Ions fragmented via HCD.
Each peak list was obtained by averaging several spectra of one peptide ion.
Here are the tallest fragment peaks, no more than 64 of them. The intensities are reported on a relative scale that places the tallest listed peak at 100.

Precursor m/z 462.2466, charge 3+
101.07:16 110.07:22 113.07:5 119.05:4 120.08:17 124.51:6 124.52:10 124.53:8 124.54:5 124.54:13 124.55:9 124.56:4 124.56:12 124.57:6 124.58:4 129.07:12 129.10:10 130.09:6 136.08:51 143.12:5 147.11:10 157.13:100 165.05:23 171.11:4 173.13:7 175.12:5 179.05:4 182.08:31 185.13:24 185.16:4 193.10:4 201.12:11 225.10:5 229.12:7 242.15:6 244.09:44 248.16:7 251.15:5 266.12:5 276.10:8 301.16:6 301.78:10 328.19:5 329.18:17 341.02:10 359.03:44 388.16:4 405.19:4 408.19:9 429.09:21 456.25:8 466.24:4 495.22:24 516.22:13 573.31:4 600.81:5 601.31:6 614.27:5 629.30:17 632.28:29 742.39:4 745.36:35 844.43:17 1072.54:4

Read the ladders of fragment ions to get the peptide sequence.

For precursor m/z 462.2466 and charge 3+: neutral mass 1383.718 Da.

y ions read from the C-terminal end; the starting point is water plus a proton (19.018):
y1 147.11: +128.09 = K
y2 248.16: +101.05 = T
y(n) 408.19: +160.03 = a gap (could be C + G, in either order)
y(n) 495.22: +87.03 = S
y(n) 632.28: +137.06 = H
y(n) 745.36: +113.08 = L/I
y(n) 844.43: +99.07 = V
y(n) 1072.54: +228.11 = a gap (could be D + L/I, or E + V, or M + P, in either order)
Gap from the last y ion to MH+: 312.19 = a mass that would fit R + R

Starting from a proton (1.007), the b series reads from the N-terminus:
b2 185.13: +184.12 = a gap (could be A + L/I, in either order)
b3 242.15: +57.02 = G

b 242.15 plus y 1072.54 differs from the neutral mass plus two protons by 71.04 = A

So far the sequence reads (184.12 Da)GA(228.11 Da)VLHS(160.03 Da)TK, with masses in place of the unread parts. Leu and Ile weigh the same, so both are written L.

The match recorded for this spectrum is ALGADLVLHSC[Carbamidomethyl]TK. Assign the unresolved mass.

AL accounts for the 184.12 gap (calc. 184.121).
DL accounts for the 228.11 gap (calc. 228.111).
C[Carbamidomethyl] accounts for the 160.03 gap (calc. 160.031).
Its calculated mass is 1383.718 Da, and the precursor gives 1383.718.

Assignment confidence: 99%
Marked peaks: [(147.11, "y1 +K"), (248.16, "y2 +T"), (408.19, "y3 +C[Carbamidomethyl]"), (495.22, "y4 +S"), (632.28, "y5 +H"), (745.36, "y6 +L"), (844.43, "y7 +V"), (1072.54, "y9 +DL"), (600.81, "y11^2+ +GA"), (185.13, "b2 +AL"), (242.15, "b3 +G"), (129.10, "y1-H2O"), (130.09, "y1-NH3"), (614.27, "y5-H2O"), (157.13, "a2"), (456.25, "prec-H2O^3+"), (244.09, "internal-GAD"), (328.19, "internal-DLV"), (110.07, "immonium H"), (601.31, "y11^2+ isotope")]